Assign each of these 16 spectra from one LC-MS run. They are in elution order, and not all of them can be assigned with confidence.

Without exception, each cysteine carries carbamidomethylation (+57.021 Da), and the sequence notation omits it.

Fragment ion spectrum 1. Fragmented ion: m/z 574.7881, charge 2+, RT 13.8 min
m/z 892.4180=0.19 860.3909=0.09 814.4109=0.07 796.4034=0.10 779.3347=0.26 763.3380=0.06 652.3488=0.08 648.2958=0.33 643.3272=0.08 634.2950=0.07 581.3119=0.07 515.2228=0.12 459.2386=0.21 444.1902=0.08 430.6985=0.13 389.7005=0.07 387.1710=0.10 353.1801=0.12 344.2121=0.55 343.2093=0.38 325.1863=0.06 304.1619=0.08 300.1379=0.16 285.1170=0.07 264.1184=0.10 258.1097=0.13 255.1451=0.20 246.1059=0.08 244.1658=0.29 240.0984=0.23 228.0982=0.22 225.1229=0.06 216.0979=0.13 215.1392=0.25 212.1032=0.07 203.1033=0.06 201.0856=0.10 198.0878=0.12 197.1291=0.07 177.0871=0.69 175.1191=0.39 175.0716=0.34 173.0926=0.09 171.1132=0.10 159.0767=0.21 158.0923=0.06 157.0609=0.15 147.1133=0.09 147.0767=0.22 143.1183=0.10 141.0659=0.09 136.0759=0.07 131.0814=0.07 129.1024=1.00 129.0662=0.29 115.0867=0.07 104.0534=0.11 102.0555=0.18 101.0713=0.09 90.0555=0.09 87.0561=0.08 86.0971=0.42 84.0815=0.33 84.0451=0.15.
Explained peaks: [(90.0555, "y1+ +A"), (177.0871, "y2+ +S"), (264.1184, "y3+ +S"), (814.4109, "b8+"), (159.0767, "y2-H2O+"), (246.1059, "y3-H2O+"), (225.1229, "b2-H2O+"), (581.3119, "b5-H2O+"), (652.3488, "b6-H2O+"), (796.4034, "b8-H2O+"), (102.0555, "a1+"), (215.1392, "a2+"), (198.0878, "internal ASG-H2O"), (216.0979, "internal ASG"), (300.1379, "internal PMA"), (387.1710, "internal PMAS"), (444.1902, "internal PMASG"), (84.0451, "imm E-H2O"), (84.0815, "imm K-NH3"), (86.0971, "imm L/I"), (104.0534, "imm M")]
Interpretation: ELKPMASGASSA (confidence 0.80)

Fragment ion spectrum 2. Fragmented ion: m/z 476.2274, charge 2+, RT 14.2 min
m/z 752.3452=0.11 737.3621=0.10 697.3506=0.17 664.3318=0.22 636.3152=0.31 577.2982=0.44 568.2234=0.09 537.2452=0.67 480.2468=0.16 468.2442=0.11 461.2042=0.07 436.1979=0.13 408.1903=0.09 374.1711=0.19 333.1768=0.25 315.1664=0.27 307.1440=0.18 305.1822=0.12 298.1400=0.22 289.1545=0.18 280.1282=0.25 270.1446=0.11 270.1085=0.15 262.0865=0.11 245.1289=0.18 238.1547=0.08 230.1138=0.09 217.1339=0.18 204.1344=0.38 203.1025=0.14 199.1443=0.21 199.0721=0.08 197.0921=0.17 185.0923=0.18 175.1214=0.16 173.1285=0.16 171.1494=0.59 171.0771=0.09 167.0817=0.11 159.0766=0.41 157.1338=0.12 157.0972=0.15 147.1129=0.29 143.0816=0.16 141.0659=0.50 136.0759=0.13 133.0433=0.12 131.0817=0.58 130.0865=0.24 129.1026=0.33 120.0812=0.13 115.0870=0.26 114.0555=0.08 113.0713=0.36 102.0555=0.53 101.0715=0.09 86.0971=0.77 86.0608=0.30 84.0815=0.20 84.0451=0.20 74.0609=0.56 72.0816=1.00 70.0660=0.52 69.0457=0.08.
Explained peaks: [(147.1129, "y1+ +K"), (204.1344, "y2+ +G"), (333.1768, "y3+ +E"), (480.2468, "y4+ +F"), (577.2982, "y5+ +P"), (289.1545, "y5++"), (664.3318, "y6+ +S"), (159.0766, "b2+ +GT"), (129.1026, "y1-H2O+"), (130.0865, "y1-NH3+"), (315.1664, "y3-H2O+"), (141.0659, "b2-H2O+"), (270.1085, "b3-H2O+"), (131.0817, "a2+"), (374.1711, "internal PFE"), (461.2042, "internal ESPF"), (70.0660, "imm P"), (74.0609, "imm T"), (84.0451, "imm E-H2O"), (84.0815, "imm K-NH3"), (102.0555, "imm E"), (120.0812, "imm F")]
Interpretation: GTESPFEGK (confidence 0.99)

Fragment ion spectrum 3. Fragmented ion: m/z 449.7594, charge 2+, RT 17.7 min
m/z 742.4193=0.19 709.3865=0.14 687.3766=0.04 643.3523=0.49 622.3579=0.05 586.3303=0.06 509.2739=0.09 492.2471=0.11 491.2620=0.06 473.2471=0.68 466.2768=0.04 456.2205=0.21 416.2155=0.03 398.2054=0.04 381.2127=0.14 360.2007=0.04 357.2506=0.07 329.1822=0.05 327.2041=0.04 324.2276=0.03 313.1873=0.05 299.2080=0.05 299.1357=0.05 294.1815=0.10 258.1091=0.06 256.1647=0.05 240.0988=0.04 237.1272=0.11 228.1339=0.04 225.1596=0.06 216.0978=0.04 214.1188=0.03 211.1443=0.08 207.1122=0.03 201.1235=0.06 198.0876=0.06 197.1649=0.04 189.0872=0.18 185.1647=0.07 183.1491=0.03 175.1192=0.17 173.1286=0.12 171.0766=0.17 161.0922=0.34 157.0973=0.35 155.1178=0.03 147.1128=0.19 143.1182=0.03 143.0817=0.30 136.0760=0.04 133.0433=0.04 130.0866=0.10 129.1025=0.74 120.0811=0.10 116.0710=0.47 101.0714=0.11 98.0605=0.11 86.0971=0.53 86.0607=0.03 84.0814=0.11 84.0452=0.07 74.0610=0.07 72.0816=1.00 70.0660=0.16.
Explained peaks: none made
Interpretation: unidentified

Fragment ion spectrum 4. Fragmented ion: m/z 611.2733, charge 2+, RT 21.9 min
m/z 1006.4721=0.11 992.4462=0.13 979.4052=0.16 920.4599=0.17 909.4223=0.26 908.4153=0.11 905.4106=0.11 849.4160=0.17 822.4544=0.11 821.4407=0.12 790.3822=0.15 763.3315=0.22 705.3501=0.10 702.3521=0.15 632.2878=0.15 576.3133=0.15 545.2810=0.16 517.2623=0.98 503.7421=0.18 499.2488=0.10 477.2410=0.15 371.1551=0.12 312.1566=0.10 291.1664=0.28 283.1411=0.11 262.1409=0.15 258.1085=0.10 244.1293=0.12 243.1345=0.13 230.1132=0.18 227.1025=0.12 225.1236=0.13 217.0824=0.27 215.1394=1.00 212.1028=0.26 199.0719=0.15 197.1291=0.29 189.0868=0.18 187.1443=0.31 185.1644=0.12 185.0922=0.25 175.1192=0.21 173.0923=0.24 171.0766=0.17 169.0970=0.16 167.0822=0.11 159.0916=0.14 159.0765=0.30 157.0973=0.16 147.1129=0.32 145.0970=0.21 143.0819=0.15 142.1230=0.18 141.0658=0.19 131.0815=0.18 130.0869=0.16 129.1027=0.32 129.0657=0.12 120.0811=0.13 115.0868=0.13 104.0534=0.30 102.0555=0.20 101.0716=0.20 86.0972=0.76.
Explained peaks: [(147.1129, "y1+ +K"), (291.1664, "y3+ +GS"), (517.2623, "y5+ +PE"), (632.2878, "y6+ +D"), (763.3315, "y7+ +M"), (979.4052, "y9+ +SE"), (243.1345, "b2+ +EL"), (129.1027, "y1-H2O+"), (130.0869, "y1-NH3+"), (499.2488, "y5-H2O+"), (225.1236, "b2-H2O+"), (312.1566, "b3-H2O+"), (102.0555, "a1+"), (215.1394, "a2+"), (371.1551, "internal PEGS"), (86.0972, "imm L/I"), (104.0534, "imm M")]
Interpretation: ELSEMDPEGSK (confidence 0.95)

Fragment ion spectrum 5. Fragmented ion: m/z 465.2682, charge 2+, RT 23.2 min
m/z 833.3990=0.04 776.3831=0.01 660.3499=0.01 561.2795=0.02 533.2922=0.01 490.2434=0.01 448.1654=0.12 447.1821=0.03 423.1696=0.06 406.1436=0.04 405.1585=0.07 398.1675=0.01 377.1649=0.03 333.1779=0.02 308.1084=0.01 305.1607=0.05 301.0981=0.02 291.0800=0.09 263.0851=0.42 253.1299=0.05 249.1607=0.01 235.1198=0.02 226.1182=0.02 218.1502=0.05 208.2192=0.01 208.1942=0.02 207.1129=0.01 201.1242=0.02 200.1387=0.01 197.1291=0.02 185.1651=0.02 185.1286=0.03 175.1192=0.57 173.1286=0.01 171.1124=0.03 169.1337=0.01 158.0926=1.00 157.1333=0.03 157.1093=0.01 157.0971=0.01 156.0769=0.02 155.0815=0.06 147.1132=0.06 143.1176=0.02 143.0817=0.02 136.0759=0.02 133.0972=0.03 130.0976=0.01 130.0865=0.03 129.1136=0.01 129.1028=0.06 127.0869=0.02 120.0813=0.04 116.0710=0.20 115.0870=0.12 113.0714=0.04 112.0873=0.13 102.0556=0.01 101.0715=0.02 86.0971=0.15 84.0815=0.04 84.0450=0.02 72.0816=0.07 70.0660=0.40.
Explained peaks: [(175.1192, "y1+ +R"), (490.2434, "y3+ +WE"), (561.2795, "y4+ +A"), (660.3499, "y5+ +V"), (171.1124, "b2+ +AV"), (157.1093, "y1-H2O+"), (158.0926, "y1-NH3+"), (143.1176, "a2+"), (72.0816, "imm V"), (84.0450, "imm E-H2O"), (102.0556, "imm E"), (112.0873, "imm R-NH3"), (129.1136, "imm R")]
Interpretation: AVVVAWER (confidence 0.40)

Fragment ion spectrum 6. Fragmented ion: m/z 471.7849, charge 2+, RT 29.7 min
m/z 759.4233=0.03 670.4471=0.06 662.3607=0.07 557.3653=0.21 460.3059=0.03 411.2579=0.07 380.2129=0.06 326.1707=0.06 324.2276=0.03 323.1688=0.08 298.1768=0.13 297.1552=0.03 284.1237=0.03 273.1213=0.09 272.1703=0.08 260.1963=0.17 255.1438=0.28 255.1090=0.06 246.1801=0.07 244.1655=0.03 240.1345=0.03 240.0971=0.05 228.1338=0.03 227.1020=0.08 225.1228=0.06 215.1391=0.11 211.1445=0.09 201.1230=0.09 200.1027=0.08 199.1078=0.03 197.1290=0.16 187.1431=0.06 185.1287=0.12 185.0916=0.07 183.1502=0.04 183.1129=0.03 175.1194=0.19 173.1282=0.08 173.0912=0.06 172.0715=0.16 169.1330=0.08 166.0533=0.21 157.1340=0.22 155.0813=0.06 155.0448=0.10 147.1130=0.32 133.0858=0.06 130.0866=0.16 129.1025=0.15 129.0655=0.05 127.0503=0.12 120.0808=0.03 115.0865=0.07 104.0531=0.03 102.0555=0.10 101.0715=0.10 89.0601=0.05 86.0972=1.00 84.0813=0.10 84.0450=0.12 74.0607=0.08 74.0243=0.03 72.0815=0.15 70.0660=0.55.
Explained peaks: [(147.1130, "y1+ +K"), (260.1963, "y2+ +I"), (557.3653, "y5+ +SPI"), (670.4471, "y6+ +I"), (172.0715, "b2+ +GN"), (273.1213, "b3+ +T"), (129.1025, "y1-H2O+"), (130.0866, "y1-NH3+"), (155.0448, "b2-NH3+"), (255.1090, "b3-H2O+"), (298.1768, "internal ISP"), (324.2276, "internal PII"), (411.2579, "internal ISPI"), (70.0660, "imm P"), (74.0607, "imm T"), (84.0813, "imm K-NH3"), (86.0972, "imm L/I")]
Interpretation: GNTISPIIK (confidence 0.75)

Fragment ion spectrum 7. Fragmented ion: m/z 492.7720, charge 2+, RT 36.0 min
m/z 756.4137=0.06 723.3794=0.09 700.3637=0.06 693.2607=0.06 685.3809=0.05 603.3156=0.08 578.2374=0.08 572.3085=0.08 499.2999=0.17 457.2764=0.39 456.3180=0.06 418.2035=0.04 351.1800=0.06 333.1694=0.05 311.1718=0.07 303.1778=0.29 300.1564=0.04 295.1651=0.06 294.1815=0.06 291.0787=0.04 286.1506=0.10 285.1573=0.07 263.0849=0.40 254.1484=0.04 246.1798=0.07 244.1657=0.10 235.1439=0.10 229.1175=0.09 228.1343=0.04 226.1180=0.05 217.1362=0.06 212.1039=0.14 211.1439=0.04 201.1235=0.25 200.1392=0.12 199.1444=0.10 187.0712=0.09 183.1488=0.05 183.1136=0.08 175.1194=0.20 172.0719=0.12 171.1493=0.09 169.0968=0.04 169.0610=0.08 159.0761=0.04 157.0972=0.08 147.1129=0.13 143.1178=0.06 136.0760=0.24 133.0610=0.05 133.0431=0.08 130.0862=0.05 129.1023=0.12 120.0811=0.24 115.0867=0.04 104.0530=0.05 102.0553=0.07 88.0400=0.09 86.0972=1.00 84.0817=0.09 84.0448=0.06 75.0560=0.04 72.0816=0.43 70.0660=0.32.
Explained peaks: [(147.1129, "y1+ +K"), (246.1798, "y2+ +V"), (457.2764, "y4+ +PN"), (572.3085, "y5+ +D"), (685.3809, "y6+ +L"), (187.0712, "b2+ +EG"), (300.1564, "b3+ +L"), (129.1023, "y1-H2O+"), (130.0862, "y1-NH3+"), (169.0610, "b2-H2O+"), (102.0553, "a1+"), (159.0761, "a2+"), (311.1718, "internal PNV"), (70.0660, "imm P"), (72.0816, "imm V"), (84.0448, "imm E-H2O"), (84.0817, "imm K-NH3"), (86.0972, "imm L/I"), (88.0400, "imm D")]
Interpretation: EGLLDPNVK (confidence 0.85)

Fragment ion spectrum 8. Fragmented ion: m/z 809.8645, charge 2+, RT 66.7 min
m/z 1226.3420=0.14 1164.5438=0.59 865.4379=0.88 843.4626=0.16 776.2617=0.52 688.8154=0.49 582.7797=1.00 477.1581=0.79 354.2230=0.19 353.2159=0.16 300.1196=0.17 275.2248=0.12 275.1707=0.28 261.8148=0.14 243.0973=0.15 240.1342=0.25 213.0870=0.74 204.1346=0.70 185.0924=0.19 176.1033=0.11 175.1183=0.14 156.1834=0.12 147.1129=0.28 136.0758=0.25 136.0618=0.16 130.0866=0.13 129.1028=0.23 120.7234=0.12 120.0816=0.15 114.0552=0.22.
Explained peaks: none made
Interpretation: no reliable match

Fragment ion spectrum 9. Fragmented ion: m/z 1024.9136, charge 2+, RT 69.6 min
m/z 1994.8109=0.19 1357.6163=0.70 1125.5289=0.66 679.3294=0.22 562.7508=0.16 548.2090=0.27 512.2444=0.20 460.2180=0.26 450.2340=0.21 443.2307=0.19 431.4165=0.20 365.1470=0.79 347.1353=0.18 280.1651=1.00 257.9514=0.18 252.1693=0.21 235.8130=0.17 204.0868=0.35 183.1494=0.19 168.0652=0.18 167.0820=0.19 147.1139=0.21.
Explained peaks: none made
Interpretation: no reliable match

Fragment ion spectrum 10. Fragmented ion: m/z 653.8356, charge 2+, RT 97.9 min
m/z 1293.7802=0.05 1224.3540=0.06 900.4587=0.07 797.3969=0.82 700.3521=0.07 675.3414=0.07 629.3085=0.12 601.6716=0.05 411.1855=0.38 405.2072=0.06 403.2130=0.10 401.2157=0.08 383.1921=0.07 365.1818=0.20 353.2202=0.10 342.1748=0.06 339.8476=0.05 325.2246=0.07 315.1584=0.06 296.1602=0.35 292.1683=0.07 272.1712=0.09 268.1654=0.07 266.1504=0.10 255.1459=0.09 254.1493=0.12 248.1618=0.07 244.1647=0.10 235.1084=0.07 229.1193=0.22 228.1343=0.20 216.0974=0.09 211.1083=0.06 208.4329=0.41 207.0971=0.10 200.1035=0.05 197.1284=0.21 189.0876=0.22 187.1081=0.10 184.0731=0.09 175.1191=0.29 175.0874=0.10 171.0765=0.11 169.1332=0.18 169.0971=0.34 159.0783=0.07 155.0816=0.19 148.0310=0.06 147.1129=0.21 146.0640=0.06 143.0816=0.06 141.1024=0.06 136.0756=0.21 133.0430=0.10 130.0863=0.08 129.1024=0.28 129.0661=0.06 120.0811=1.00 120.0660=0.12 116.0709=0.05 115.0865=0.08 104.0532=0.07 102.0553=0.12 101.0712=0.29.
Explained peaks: [(175.1191, "y1+ +R"), (272.1712, "y2+ +P"), (403.2130, "y3+ +M"), (629.3085, "y5+ +PE"), (700.3521, "y6+ +A"), (797.3969, "y7+ +P"), (296.1602, "b3+ +[Gln->pyro-Glu]-QAL"), (411.1855, "b4+ +D"), (255.1459, "y2-NH3+"), (155.0816, "a2+"), (268.1654, "a3+"), (383.1921, "a4+"), (266.1504, "internal PAP"), (101.0712, "imm Q"), (102.0553, "imm E"), (104.0532, "imm M")]
Interpretation: [Gln->pyro-Glu]-QALDVPAPEMPR (confidence 0.95)

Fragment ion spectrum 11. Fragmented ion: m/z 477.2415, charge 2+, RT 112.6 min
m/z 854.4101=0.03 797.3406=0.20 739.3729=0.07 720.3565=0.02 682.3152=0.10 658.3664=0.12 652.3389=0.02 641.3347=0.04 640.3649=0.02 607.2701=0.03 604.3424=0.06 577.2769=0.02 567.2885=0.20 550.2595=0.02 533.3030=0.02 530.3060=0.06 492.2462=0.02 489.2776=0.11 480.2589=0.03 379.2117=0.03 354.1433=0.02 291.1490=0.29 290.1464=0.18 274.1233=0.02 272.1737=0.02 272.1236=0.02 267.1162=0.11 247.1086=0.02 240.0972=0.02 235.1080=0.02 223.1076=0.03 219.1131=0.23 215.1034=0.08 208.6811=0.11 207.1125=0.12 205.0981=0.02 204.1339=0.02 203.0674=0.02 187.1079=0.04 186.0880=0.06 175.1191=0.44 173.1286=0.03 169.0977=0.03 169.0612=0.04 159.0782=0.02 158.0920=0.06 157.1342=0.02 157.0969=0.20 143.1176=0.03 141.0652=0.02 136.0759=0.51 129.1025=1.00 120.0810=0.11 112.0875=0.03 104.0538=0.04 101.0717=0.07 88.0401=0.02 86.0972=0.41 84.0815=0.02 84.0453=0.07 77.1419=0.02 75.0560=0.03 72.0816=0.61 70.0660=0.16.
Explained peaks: [(175.1191, "y1+ +R"), (489.2776, "y5+"), (652.3389, "y6+ +Y"), (739.3729, "y7+ +S"), (854.4101, "y8+ +D"), (215.1034, "b2+ +VD"), (158.0920, "y1-NH3+"), (187.1079, "a2+"), (72.0816, "imm V"), (86.0972, "imm L/I"), (88.0401, "imm D"), (112.0875, "imm R-NH3"), (136.0759, "imm Y")]
Interpretation: VDSYGGSLR (confidence 0.60)

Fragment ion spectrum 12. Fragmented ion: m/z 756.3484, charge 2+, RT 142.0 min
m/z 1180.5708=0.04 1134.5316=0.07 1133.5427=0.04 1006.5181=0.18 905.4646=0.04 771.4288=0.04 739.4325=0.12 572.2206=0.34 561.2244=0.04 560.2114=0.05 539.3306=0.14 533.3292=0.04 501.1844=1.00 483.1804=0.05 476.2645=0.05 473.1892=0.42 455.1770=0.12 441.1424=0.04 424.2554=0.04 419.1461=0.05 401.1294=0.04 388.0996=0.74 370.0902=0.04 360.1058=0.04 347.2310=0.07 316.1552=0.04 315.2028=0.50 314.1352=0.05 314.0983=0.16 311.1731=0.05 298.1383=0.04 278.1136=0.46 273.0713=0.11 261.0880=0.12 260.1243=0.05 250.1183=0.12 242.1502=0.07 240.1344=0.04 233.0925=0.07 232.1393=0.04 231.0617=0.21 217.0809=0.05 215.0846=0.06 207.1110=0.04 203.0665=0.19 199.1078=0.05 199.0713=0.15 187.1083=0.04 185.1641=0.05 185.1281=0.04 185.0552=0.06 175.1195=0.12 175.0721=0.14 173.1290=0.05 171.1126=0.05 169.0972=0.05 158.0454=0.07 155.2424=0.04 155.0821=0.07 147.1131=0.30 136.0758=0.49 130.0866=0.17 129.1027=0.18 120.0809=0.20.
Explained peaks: [(147.1131, "y1+ +K"), (347.2310, "y3+ +SL"), (533.3292, "y5+ +SV"), (1006.5181, "y9+"), (1180.5708, "y11+ +SS"), (203.0665, "b2+ +DS"), (419.1461, "b4+ +ES"), (129.1027, "y1-H2O+"), (130.0866, "y1-NH3+"), (185.0552, "b2-H2O+"), (314.0983, "b3-H2O+"), (401.1294, "b4-H2O+"), (175.0721, "a2+"), (120.0809, "imm F")]
Interpretation: DSESSPNDFSVSLK (confidence 0.90)

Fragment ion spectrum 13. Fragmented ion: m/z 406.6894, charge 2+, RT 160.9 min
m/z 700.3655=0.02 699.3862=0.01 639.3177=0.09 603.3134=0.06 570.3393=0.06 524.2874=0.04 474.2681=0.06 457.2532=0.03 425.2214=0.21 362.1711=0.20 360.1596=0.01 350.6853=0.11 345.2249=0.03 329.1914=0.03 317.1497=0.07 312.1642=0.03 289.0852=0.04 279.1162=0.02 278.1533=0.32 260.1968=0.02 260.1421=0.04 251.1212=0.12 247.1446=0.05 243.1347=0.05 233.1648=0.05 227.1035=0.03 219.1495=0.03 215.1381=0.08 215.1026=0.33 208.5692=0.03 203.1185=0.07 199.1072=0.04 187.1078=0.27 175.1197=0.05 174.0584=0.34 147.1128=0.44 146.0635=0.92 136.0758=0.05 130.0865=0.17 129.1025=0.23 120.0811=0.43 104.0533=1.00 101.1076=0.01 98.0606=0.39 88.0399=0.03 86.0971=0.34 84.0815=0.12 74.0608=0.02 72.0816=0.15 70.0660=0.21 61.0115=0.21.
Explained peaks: none made
Interpretation: unassigned

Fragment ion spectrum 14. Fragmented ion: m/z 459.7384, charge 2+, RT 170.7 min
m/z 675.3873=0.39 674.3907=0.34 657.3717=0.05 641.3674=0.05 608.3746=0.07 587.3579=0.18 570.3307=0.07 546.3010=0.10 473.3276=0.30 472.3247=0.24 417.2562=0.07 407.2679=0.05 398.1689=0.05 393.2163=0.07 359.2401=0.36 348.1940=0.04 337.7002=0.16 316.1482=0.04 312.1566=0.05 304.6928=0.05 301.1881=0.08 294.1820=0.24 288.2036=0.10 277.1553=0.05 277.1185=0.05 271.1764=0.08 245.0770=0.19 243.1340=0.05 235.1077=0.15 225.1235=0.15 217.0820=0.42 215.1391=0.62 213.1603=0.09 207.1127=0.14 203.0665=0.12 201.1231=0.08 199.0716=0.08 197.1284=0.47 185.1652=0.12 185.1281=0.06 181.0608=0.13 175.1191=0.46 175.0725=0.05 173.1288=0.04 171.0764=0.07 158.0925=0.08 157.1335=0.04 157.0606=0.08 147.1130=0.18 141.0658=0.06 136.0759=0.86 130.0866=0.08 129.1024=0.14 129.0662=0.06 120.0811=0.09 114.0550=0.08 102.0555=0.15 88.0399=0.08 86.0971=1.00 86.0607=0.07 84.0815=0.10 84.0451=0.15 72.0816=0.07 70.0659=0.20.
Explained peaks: [(147.1130, "y1+ +K"), (417.2562, "y3+ +NR"), (587.3579, "y5+ +GL"), (294.1820, "y5++"), (674.3907, "y6+ +S"), (337.7002, "y6++"), (245.0770, "b2+ +DE"), (129.1024, "y1-H2O+"), (130.0866, "y1-NH3+"), (570.3307, "y5-NH3+"), (657.3717, "y6-NH3+"), (393.2163, "y7-H2O++"), (88.0399, "a1+"), (217.0820, "a2+"), (84.0451, "imm E-H2O"), (84.0815, "imm K-NH3"), (86.0971, "imm L/I"), (102.0555, "imm E")]
Interpretation: DESGLNRK (confidence 0.40)

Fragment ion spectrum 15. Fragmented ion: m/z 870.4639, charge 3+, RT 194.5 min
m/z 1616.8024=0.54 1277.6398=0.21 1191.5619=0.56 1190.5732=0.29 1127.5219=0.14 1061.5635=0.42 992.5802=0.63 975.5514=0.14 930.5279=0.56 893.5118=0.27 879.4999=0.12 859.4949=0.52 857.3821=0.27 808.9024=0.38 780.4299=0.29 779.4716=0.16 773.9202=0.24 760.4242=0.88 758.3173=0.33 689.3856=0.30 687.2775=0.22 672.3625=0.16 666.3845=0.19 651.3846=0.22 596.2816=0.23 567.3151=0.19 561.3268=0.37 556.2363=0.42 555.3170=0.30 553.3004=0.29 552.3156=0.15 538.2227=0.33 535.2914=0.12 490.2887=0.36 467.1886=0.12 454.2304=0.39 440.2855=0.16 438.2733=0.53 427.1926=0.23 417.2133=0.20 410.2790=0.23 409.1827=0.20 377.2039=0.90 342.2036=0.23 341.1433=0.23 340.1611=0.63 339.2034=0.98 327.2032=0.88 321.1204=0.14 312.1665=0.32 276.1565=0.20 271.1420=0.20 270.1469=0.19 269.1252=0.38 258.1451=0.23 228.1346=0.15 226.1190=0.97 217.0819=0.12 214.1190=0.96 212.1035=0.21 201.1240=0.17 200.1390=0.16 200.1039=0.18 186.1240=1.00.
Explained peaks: none made
Interpretation: no reliable match

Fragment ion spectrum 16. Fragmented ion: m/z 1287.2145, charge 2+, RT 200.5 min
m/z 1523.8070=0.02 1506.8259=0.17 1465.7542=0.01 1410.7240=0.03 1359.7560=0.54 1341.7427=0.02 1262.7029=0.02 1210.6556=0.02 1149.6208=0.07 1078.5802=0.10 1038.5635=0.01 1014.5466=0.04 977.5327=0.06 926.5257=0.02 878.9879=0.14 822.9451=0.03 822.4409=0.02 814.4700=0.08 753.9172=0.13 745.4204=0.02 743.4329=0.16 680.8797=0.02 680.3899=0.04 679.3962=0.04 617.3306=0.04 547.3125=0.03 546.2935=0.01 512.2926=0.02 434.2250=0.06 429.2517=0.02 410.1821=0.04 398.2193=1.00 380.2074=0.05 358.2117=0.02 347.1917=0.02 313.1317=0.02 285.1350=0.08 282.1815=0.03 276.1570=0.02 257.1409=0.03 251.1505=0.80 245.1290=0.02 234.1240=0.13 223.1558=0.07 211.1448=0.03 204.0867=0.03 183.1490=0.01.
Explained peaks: none made
Interpretation: none found

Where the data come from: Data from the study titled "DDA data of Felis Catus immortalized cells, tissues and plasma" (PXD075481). Biological source: Felis catus. Recorded for this sample: material: brain tissue; health: healthy. Digestion was done with trypsin. For these measurements the instrument was Q Exactive HF and fragmentation was done by HCD.